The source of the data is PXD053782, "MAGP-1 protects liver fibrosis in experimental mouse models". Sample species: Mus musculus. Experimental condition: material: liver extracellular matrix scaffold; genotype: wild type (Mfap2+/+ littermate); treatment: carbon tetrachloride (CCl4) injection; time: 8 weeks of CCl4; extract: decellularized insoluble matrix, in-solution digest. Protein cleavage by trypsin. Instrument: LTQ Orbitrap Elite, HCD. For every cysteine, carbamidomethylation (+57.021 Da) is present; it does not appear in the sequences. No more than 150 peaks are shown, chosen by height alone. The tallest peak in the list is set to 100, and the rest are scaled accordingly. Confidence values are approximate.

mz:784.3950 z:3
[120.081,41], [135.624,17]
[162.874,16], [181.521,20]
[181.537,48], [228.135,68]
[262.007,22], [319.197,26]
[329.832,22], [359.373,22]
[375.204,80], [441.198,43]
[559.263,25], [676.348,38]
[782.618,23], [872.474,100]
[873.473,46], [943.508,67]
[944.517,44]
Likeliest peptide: INFLVNNGGGQFM[Oxidation]APVEDITAK [high, 90%]
Calculated monoisotopic mass: 2350.1627 Da
Mass error: +0.2 ppm
Protein: Peroxisomal trans-2-enoyl-CoA reductase (Pecr, Q99MZ7)
Neutral mass: 2350.163 Da
Stretches of unproven order: I1-N2, L4-G8, G9-M13, A14-V16, E17-I19, T20-K22
Peak identities: b8 (872.474), b3 (375.204), b2 (228.135), y9 (943.508), b8 iso1 (873.473), y9 iso1 (944.517), int PVED (441.198), immonium F (120.081), y6 (676.348), y3 (319.197)